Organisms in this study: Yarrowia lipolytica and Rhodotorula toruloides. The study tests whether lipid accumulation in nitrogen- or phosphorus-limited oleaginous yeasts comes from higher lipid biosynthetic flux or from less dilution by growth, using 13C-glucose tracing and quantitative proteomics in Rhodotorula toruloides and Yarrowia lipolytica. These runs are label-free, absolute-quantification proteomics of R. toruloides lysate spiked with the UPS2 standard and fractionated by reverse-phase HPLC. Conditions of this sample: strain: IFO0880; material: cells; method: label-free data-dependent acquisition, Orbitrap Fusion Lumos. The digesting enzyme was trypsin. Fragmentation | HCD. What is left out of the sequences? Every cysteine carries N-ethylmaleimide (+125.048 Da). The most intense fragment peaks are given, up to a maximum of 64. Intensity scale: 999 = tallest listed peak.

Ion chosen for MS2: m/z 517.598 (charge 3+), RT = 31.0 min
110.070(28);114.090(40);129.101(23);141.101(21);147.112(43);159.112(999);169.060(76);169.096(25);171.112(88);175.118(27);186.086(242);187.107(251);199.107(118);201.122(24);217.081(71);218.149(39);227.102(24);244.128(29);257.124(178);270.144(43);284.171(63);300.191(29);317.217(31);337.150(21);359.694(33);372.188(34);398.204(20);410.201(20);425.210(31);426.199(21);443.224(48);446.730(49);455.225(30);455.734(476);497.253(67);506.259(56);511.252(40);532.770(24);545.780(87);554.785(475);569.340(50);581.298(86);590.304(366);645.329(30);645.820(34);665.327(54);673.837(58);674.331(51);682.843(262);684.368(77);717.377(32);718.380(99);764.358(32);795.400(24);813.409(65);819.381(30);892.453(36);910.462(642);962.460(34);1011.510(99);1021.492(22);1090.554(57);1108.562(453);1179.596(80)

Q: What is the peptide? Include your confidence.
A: SVGQAPTPEDTALHK (99%)

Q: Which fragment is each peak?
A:
y1: 147.112
y2: 284.171
y5: 569.340
y6: 684.368
y7: 813.409
y8: 910.462
y8^2+: 455.734
y9: 1011.510
y9^2+: 506.259
y10: 1108.562
y10^2+: 554.785
y11: 1179.596
y11^2+: 590.304
y13^2+: 682.843
b2: 187.107
b3: 244.128
b4: 372.188
b5: 443.224
y1-H2O: 129.101
y7-H2O: 795.400
y7-H2O^2+: 398.204
y8-H2O: 892.453
y8-H2O^2+: 446.730
y9-H2O^2+: 497.253
y10-H2O: 1090.554
y10-H2O^2+: 545.780
y11-H2O^2+: 581.298
y12-H2O^2+: 645.329
y12-NH3^2+: 645.820
y13-H2O^2+: 673.837
y13-NH3^2+: 674.331
b2-H2O: 169.096
b5-H2O: 425.210
b5-NH3: 426.199
a2: 159.112
int(PT-CO): 171.112
int(GQ): 186.086
int(PT): 199.107
int(DT): 217.081
int(PE): 227.102
int(GQA): 257.124
int(APT): 270.144
immonium H: 110.070

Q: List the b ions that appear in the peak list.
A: b2, b3, b4 and b5.

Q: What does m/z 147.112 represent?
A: m/z 147.112 corresponds to y1, i.e. the last residue (K), charge 1+.